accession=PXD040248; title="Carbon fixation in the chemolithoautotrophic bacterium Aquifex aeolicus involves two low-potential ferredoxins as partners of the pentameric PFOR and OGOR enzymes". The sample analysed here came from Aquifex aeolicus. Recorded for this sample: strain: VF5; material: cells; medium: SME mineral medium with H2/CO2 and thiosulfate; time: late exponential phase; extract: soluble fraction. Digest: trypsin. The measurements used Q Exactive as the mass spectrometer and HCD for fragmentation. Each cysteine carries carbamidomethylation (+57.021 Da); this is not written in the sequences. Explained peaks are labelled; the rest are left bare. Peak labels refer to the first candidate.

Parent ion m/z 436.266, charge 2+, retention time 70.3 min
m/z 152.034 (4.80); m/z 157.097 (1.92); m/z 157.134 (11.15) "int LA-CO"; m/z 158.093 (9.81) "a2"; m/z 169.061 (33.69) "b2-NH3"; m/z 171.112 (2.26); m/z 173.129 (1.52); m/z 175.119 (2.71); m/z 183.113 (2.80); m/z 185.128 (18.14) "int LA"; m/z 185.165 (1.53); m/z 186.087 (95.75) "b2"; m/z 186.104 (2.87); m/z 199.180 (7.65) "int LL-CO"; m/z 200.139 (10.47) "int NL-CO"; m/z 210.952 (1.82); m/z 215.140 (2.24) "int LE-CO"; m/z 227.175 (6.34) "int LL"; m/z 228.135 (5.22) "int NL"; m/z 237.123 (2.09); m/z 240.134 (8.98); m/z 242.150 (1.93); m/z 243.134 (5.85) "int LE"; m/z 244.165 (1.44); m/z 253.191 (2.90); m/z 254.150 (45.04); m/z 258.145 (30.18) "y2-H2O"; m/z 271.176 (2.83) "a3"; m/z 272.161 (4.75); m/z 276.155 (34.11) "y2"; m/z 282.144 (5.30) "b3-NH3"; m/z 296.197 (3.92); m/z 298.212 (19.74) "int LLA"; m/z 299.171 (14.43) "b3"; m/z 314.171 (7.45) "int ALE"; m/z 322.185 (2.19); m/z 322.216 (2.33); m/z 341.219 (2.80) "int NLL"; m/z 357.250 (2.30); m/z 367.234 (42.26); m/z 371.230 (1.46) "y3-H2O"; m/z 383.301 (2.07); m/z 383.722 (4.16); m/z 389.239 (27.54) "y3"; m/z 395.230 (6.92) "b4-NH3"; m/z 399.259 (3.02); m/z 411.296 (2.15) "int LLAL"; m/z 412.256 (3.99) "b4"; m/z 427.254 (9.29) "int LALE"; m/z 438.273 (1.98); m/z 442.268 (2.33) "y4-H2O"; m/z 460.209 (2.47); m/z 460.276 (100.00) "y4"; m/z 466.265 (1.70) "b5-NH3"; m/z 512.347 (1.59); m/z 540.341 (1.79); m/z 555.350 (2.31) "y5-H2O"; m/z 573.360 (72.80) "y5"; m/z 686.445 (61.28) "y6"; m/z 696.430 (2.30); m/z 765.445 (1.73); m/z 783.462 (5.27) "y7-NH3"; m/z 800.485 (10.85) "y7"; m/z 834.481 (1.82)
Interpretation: ANLLALEK [99%]
Formula: C39H70N10O12
Calculated monoisotopic mass: 870.5175 Da
Matched intensity: 79%
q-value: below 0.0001
Source protein: ADP-L-glycero-D-manno-heptose-6-epimerase (rfaD, O66675)
Protein positions: 220-227
Protein's organism: Aquifex aeolicus
Observed mass: 870.517 Da
Residues the ladder does not order: E7-K8